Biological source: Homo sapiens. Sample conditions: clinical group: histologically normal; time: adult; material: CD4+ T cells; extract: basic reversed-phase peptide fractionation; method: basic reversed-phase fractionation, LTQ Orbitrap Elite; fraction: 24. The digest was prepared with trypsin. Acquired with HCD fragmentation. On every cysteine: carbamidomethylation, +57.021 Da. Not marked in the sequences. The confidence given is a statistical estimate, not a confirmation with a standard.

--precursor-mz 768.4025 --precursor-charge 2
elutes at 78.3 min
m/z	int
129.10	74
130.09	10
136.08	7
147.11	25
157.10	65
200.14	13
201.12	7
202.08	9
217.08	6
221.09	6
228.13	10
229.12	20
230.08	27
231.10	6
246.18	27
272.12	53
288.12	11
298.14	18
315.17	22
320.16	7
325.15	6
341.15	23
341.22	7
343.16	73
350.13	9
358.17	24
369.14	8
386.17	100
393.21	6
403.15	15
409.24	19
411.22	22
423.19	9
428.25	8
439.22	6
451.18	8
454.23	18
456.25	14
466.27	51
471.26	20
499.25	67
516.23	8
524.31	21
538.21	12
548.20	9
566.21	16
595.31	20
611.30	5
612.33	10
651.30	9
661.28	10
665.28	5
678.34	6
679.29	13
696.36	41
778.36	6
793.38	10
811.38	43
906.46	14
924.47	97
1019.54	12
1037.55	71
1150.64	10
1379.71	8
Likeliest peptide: (carb)-LDNLLLDTEGYVK
Chance of being right: 0.99
Next best: n/a
Modified residues: carbamylation on the N-terminus
Molecular formula: C68H110N16O24
Share of listed intensity explained: 83%
Taxon: Homo sapiens
Order not shown by the fragments: none
Ion assignments: 147.11 -> y1; 246.18 -> y2; 409.24 -> y3; 466.27 -> y4; 595.31 -> y5; 696.36 -> y6; 811.38 -> y7; 924.47 -> y8; 1037.55 -> y9; 1150.64 -> y10; 1379.71 -> y12; 157.10 -> b1; 272.12 -> b2; 386.17 -> b3; 499.25 -> b4; 612.33 -> b5; 130.09 -> y1-NH3; 678.34 -> y6-H2O; 793.38 -> y7-H2O; 906.46 -> y8-H2O; 454.23 -> y8-NH3^2+; 1019.54 -> y9-H2O; 369.14 -> b3-NH3; 129.10 -> a1; 358.17 -> a3; 471.26 -> a4; 200.14 -> int NL-CO; 201.12 -> int LD-CO; 202.08 -> int DN-CO; 217.08 -> int DT; 221.09 -> int GY; 228.13 -> int NL; 229.12 -> int LD; 230.08 -> int DN; 231.10 -> int TE; 288.12 -> int TEG; 320.16 -> int GYV; 341.22 -> int NLL; 343.16 -> int DNL; 350.13 -> int EGY; 403.15 -> int DTEG; 451.18 -> int TEGY; 456.25 -> int DNLL; 136.08 -> Imm-Y